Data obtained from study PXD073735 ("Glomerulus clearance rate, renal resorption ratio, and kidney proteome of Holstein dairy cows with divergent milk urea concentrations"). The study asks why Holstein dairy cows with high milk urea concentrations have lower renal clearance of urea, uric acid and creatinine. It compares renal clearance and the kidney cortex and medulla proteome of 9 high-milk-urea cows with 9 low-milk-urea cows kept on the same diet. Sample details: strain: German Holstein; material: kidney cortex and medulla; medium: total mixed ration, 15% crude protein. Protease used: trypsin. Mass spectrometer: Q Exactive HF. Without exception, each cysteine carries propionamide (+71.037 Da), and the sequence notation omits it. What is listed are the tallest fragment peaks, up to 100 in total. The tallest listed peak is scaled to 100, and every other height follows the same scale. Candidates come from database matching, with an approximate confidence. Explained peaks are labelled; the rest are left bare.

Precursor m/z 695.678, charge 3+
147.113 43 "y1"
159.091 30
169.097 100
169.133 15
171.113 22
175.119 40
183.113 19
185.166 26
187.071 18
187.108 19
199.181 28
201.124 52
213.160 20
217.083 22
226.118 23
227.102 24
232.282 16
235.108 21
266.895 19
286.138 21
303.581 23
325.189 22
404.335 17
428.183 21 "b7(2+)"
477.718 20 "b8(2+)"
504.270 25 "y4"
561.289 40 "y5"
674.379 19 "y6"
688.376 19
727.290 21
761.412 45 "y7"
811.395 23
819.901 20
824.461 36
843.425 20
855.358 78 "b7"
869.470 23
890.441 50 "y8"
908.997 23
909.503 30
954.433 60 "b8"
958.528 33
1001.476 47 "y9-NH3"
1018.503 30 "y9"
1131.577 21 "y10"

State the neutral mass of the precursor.
Result 2084.012 Da; calc: (m/z − 1.00728) × 3.

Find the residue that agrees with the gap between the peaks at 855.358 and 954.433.
For a gap of 99.075, the match is valine (V), with residue mass 99.068.

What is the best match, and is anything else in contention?
ETDHMLQVLQESLGELDK
Estimated confidence: 99%
Could also be: none close

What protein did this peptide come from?
Utrophin (UTRN, A0AAA9TJR2), residues 1346 to 1363.

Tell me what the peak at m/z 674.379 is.
The ion y6 gives the peak at m/z 674.379; it corresponds to the last 6 residues (LGELDK), charge 1+.